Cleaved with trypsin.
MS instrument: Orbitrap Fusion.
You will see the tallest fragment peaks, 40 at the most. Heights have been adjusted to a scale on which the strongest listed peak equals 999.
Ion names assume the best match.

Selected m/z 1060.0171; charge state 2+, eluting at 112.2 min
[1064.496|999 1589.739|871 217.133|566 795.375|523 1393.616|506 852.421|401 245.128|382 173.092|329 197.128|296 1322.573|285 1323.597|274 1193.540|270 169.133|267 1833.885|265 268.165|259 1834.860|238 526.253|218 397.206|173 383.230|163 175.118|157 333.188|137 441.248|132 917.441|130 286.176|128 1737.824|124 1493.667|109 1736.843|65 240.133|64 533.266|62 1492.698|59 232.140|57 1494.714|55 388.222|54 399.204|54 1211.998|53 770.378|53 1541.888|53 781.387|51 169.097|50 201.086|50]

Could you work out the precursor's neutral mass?
The value is 2118.020 Da, the product of (m/z − 1.00728) and 2.

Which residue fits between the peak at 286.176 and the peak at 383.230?
Gap of 97.054 observed, consistent with residue mass 97.053 for proline (P).

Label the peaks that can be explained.
175.118 = y_1 +R, 232.140 = y_2 +G, 333.188 = y_3 +T, 533.266 = y_5 +AE, 781.387 = y_7 +FT, 852.421 = y_8 +A, 1064.496 = y_10 +PD, 1193.540 = y_11 +E, 1322.573 = y_12 +E, 1393.616 = y_13 +A, 1492.698 = y_14 +V, 1589.739 = y_15 +P, 795.375 = y_15++, 1833.885 = y_17 +PF, 917.441 = y_17++, 173.092 = b_2 +TA, 286.176 = b_3 +L, 383.230 = b_4 +P, 268.165 = b_3-H2O, 169.133 = int(PV-CO), 197.128 = int(PV), 201.086 = int(AE), 217.133 = int(PF-CO), 245.128 = int(PF), 397.206 = int(PVAE), 441.248 = int(PFPV), 526.253 = int(PVAEE)

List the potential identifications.
TALPFPVAEEPDAFTAETGR (0.99)